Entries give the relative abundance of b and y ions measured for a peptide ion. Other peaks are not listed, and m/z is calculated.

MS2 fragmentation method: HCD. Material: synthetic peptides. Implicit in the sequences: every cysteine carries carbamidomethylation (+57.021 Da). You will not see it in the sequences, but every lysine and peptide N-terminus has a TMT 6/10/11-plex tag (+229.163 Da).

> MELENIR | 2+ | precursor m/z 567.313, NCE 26
175.119 (77) (y(1))
288.203 (18) (y(2))
361.211 (22) (b(1))
402.246 (50) (y(3))
490.253 (42) (b(2))
531.289 (6) (y(4))
603.337 (31) (b(3))
644.373 (41) (y(5))
732.380 (80) (b(4))
773.415 (31) (y(6))
846.423 (100) (b(5))
959.507 (50) (b(6))

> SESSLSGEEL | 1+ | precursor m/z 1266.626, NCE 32
317.202 (22) (b(1))
446.245 (60) (b(2))
533.277 (46) (b(3))
620.309 (100) (b(4))
733.393 (88) (b(5))
820.425 (62) (b(6))
877.446 (28) (b(7))
1006.489 (82) (b(8))
1135.532 (64) (b(9))

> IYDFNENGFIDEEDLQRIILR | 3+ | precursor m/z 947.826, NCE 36
175.119 (92) (y(1))
288.203 (13) (y(2))
335.740 (3) (y(5)²⁺)
343.254 (67) (b(1))
399.769 (4) (y(6)²⁺)
401.287 (16) (y(3))
456.311 (89) (y(7)²⁺)
506.318 (24) (b(2))
513.825 (19) (y(8)²⁺)
514.371 (11) (y(4))
578.346 (22) (y(9)²⁺)
621.345 (100) (b(3))
642.867 (75) (y(10)²⁺)
670.472 (2) (y(5))
700.381 (5) (y(11)²⁺)
756.923 (6) (y(12)²⁺)
768.413 (31) (b(4))
830.457 (4) (y(13)²⁺)
858.968 (9) (y(14)²⁺)
882.456 (34) (b(5))
911.615 (17) (y(7))
915.989 (13) (y(15)²⁺)
980.510 (3) (y(16)²⁺)
1011.498 (26) (b(6))
1026.642 (4) (y(8))
1037.532 (3) (y(17)²⁺)
1111.066 (21) (y(18)²⁺)
1125.541 (13) (b(7))
1155.684 (4) (y(9))
1164.553 (5) (b(17)²⁺)
1168.579 (4) (y(19)²⁺)
1182.563 (24) (b(8))
1221.095 (2) (b(18)²⁺)
1250.111 (6) (y(20)²⁺)
1277.637 (5) (b(19)²⁺)
1284.727 (13) (y(10))
1329.631 (12) (b(9))
1334.179 (9) (b(20)²⁺)
1557.742 (9) (b(11))

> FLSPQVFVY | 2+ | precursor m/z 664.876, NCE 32
182.081 (4) (y(1))
281.150 (8) (y(2))
377.239 (2) (b(1))
490.323 (6) (b(2))
577.355 (39) (b(3))
802.466 (100) (b(5))
901.534 (68) (b(6))
1048.603 (25) (b(7))
1147.671 (1) (b(8))

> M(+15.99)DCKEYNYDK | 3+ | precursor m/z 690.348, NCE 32
376.276 (100) (y(1))
377.206 (8) (b(1))
491.303 (21) (y(2))
492.233 (21) (b(2))
505.264 (5) (b(4)²⁺)
569.785 (19) (b(5)²⁺)
651.317 (13) (b(6)²⁺)
654.366 (33) (y(3))
708.339 (18) (b(7)²⁺)
709.390 (13) (y(7)²⁺)
768.409 (26) (y(4))
789.405 (99) (y(8)²⁺)
846.919 (44) (y(9)²⁺)
847.384 (55) (b(9)²⁺)
931.472 (27) (y(5))
1060.515 (9) (y(6))
1693.760 (5) (b(9))

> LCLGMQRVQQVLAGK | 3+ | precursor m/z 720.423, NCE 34
343.254 (100) (b(1))
376.276 (40) (y(1))
433.297 (80) (y(2))
503.285 (40) (b(2))
504.334 (100) (y(3))
544.799 (40) (b(7)²⁺)
616.369 (20) (b(3))
617.418 (100) (y(4))
658.362 (20) (b(9)²⁺)
673.390 (20) (b(4))
716.487 (40) (y(5))
722.392 (40) (b(10)²⁺)
771.926 (40) (b(11)²⁺)
772.451 (80) (y(12)²⁺)
828.468 (20) (b(12)²⁺)
828.993 (40) (y(13)²⁺)
863.987 (20) (b(13)²⁺)
909.008 (80) (y(14)²⁺)

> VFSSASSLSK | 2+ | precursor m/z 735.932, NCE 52
329.239 (100) (b(1))
376.276 (25) (y(1))
463.308 (22) (y(2))
476.307 (32) (b(2))
563.339 (25) (b(3))
576.392 (4) (y(3))
650.371 (17) (b(4))
663.424 (3) (y(4))
721.408 (9) (b(5))
750.456 (3) (y(5))
808.440 (5) (b(6))
821.493 (2) (y(6))
895.472 (1) (b(7))

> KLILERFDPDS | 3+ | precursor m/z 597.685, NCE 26
294.218 (50) (b(1)²⁺)
318.130 (100) (y(3))
350.760 (50) (b(2)²⁺)
407.302 (100) (b(3)²⁺)
463.844 (25) (b(4)²⁺)
528.365 (25) (b(5)²⁺)
737.463 (100) (b(8)²⁺)
978.453 (25) (y(8))

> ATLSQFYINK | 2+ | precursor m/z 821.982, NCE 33
301.207 (69) (b(1))
376.276 (67) (y(1))
402.255 (71) (b(2))
490.319 (100) (y(2))
515.339 (63) (b(3))
602.371 (46) (b(4))
603.403 (57) (y(3))
671.882 (2) (y(9)²⁺)
730.430 (59) (b(5))
766.466 (60) (y(4))
877.498 (55) (b(6))
913.534 (44) (y(5))
1040.561 (44) (b(7))
1041.593 (32) (y(6))
1128.625 (43) (y(7))
1153.646 (27) (b(8))
1241.709 (15) (y(8))
1267.688 (13) (b(9))
1342.757 (24) (y(9))

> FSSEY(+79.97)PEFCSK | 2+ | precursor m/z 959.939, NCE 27
376.276 (42) (y(1))
377.239 (57) (b(1))
463.308 (30) (y(2))
464.271 (38) (b(2))
551.303 (21) (b(3))
623.338 (31) (y(3))
680.345 (42) (b(4))
770.407 (25) (y(4))
923.375 (73) (b(5))
996.502 (100) (y(6))
1149.470 (14) (b(7))
1239.532 (31) (y(7))
1296.539 (10) (b(8))
1455.606 (21) (y(9))
1542.639 (31) (y(10))

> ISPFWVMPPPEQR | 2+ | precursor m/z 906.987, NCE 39
175.119 (35) (y(1))
303.178 (63) (y(2))
343.254 (85) (b(1))
430.286 (75) (b(2))
432.220 (8) (y(3))
527.339 (4) (b(3))
529.273 (16) (y(4))
626.326 (29) (y(5))
674.407 (55) (b(4))
723.378 (100) (y(6))
854.419 (31) (y(7))
860.487 (59) (b(5))
953.487 (21) (y(8))
959.555 (34) (b(6))
1090.596 (16) (b(7))
1139.567 (13) (y(9))
1286.635 (6) (y(10))
1383.688 (26) (y(11))
1470.720 (19) (y(12))

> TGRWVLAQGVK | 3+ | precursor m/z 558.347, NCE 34
238.176 (1) (y(2)²⁺)
272.674 (32) (b(3)²⁺)
330.716 (4) (y(4)²⁺)
331.218 (7) (b(1))
365.714 (11) (b(4)²⁺)
366.234 (4) (y(5)²⁺)
376.276 (66) (y(1))
415.248 (17) (b(5)²⁺)
471.790 (36) (b(6)²⁺)
475.344 (21) (y(2))
507.308 (34) (b(7)²⁺)
532.366 (100) (y(3))
544.340 (14) (b(3))
571.338 (49) (b(8)²⁺)
599.848 (27) (b(9)²⁺)
643.401 (16) (y(9)²⁺)
649.383 (19) (b(10)²⁺)
660.424 (36) (y(4))
671.911 (10) (y(10)²⁺)
731.461 (34) (y(5))
829.488 (3) (b(5))
844.545 (13) (y(6))
942.572 (4) (b(6))
943.614 (4) (y(7))
1013.609 (5) (b(7))
1129.693 (3) (y(8))
1141.668 (3) (b(8))
1198.689 (2) (b(9))

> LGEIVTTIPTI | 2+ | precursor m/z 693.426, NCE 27
233.150 (8) (y(2))
330.202 (100) (y(3))
443.286 (2) (y(4))
529.318 (2) (b(3))
642.402 (6) (b(4))
741.471 (6) (b(5))
842.518 (4) (b(6))
943.566 (20) (b(7))
1056.650 (50) (b(8))